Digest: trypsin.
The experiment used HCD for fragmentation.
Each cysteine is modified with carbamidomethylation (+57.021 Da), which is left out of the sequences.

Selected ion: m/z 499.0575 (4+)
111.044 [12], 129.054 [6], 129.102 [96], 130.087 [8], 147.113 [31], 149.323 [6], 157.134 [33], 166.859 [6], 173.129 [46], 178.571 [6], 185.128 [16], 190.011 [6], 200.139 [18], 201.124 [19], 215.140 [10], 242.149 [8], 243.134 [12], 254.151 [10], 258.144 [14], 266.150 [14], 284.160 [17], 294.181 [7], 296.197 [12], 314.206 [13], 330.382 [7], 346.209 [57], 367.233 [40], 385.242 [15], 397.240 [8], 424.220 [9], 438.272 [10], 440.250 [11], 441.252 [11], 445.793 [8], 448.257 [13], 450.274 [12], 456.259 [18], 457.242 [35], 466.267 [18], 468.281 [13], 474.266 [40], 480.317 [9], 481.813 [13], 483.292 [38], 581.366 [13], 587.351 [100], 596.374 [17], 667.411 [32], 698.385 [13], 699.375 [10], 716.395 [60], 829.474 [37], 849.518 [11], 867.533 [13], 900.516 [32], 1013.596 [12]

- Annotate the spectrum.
  147.113 y1 +K, 346.209 y3 +AQ, 474.266 y4 +Q, 587.351 y5 +I, 294.181 y5^2, 716.395 y6 +E, 829.474 y7 +L, 900.516 y8 +A, 1013.596 y9 +I, 200.139 b2 +AK, 483.292 b5 +PSV, 242.149 b5^2, 596.374 b6 +L, 667.411 b7 +A, 867.533 b9 +LS, 129.102 y1-18, 130.087 y1-17, 258.144 y2-17, 456.259 y4-18, 457.242 y4-17, 698.385 y6-18, 699.375 y6-17, 466.267 b5-17, 849.518 b9-18, 481.813 b10-18^2, 157.134 int(LA-28), 173.129 int(LS-28), 185.128 int(LA), 201.124 int(LS), 215.140 int(LE-28), 243.134 int(LE), 266.150 int(PSV-18), 284.160 int(PSV), 296.197 int(LSI-18), 314.206 int(LSI), 385.242 int(LALS), 468.281 int(PSVLA), 581.366 int(PSVLAL)

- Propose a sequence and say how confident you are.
  1. AKPSVLALSIIALEIQAQK [99%]

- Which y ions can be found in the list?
  y1, y3, y4, y5, y6, y7, y8 and y9.

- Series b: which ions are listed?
  b2, b5, b6, b7 and b9.

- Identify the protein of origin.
  Cyclin-G1 (CCNG1, P51959), residues 198 to 216.